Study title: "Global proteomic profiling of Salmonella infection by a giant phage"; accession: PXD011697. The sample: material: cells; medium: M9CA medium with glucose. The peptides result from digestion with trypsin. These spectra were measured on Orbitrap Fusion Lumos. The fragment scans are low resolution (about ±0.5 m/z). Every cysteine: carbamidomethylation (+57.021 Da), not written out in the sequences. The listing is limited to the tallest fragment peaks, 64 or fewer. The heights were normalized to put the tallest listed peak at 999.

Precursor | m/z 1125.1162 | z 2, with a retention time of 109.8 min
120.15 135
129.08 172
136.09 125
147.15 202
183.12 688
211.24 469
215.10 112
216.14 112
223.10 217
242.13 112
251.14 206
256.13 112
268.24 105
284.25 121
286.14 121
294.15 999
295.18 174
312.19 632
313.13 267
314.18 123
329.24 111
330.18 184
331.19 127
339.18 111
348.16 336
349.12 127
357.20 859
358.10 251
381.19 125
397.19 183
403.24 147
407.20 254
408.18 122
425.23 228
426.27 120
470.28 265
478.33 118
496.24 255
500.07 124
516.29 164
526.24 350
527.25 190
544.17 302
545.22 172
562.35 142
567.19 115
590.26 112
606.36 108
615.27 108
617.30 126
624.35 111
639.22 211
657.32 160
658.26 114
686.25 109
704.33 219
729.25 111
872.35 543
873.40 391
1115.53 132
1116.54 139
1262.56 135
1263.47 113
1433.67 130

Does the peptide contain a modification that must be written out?
No, there is none to report.

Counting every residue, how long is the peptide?
It has 21 residues.

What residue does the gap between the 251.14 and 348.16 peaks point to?
The spacing comes out at 97.02. That corresponds to proline (P), residue mass 97.05.

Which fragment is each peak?
147.15 y1
357.20 y3
470.28 y4
617.30 y5
704.33 y6
872.35 y8
1115.53 y10
1262.56 y11
251.14 b2
348.16 b3
562.35 b5
129.08 y1-H2O
242.13 y2-H2O
339.18 y3-H2O
330.18 b3-H2O
544.17 b5-H2O
657.32 b6-H2O
223.10 a2
120.15 imm(F)
136.09 imm(Y)
358.10 y3 M+1
873.40 y8 M+1
1263.47 y11 M+1

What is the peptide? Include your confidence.
SYPITIAAGLFNEPASFLPLK - firm, 99%

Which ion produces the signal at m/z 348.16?
m/z 348.16: b3, the first 3 residues (SYP), charge 1+.

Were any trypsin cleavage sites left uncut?
None were missed.

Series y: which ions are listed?
y1, y3, y4, y5, y6, y8, y10 and y11.

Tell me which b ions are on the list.
b2, b3 and b5.